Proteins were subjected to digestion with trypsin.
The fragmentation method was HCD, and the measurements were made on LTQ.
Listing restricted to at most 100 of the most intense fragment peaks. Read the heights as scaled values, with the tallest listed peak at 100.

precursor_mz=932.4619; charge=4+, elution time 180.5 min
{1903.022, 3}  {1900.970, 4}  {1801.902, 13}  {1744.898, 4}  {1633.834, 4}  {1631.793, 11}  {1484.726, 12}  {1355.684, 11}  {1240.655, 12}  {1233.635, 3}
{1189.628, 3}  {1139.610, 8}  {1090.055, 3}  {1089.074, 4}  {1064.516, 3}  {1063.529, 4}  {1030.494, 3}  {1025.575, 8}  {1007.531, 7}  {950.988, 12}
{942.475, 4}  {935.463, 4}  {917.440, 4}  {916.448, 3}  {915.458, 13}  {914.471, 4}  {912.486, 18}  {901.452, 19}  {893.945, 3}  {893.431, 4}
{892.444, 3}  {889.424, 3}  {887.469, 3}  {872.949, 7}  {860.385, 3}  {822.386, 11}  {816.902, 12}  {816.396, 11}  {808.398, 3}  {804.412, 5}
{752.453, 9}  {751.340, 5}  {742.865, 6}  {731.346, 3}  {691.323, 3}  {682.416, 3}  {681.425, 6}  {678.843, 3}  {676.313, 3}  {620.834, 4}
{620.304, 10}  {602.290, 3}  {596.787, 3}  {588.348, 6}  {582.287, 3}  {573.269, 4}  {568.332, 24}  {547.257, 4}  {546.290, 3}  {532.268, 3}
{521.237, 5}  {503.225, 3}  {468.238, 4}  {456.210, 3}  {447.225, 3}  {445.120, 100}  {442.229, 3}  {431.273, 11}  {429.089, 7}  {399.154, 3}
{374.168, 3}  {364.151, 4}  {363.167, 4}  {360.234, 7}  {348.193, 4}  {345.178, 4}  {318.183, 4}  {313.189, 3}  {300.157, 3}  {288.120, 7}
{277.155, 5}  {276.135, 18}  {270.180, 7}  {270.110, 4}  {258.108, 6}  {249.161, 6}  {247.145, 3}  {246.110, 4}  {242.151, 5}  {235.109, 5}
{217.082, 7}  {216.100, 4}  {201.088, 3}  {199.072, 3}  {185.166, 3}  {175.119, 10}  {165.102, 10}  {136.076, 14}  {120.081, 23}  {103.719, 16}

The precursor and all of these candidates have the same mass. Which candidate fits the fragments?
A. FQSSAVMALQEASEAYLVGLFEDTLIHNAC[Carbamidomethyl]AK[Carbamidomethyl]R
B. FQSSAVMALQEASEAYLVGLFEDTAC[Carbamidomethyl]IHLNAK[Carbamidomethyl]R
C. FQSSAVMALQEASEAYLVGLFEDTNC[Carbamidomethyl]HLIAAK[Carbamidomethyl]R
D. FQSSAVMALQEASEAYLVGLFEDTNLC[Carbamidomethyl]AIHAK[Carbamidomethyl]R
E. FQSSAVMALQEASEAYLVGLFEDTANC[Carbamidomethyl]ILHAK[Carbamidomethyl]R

D, which is FQSSAVMALQEASEAYLVGLFEDTNLC[Carbamidomethyl]AIHAK[Carbamidomethyl]R.

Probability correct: 0.90
Marked peaks:
120.081  immonium F
136.076  immonium Y
175.119  y1+
199.072  internal-SE-H2O
201.088  internal-EA
216.100  internal-QS
217.082  internal-SE
235.109  internal-AY
242.151  internal-LQ
246.110  internal-SSA
249.161  internal-YL-CO
258.108  internal-QE
270.110  internal-EAS-H2O
270.180  internal-LVG
276.135  b2+
277.155  internal-YL
288.120  internal-EAS
313.189  internal-ALQ
318.183  internal-GLF
345.178  internal-SSAV
348.193  internal-AYL
360.234  y2+
363.167  b3+
364.151  internal-EAY
374.168  internal-QSSA
431.273  y3+
442.229  internal-ALQE
447.225  internal-GLFE
503.225  b5-H2O+
521.237  b5+
568.332  y4+
602.290  b6-H2O+
620.304  b6+
620.834  y10++
681.425  y5+
742.865  y12++
751.340  b7+
752.453  y6+
816.396  y13++
816.902  y13++ M+1
822.386  b8+
872.949  y14++
892.444  y15-H2O++
901.452  y15++
912.486  y7+
917.440  b9-H2O+
935.463  b9+
942.475  y16-NH3++
950.988  y16++
1007.531  y17++
1025.575  y8+
1063.529  b10+
1089.074  y18++
1139.610  y9+
1240.655  y10+
1355.684  y11+
1484.726  y12+
1631.793  y13+
1744.898  y14+
1801.902  y15+
1900.970  y16+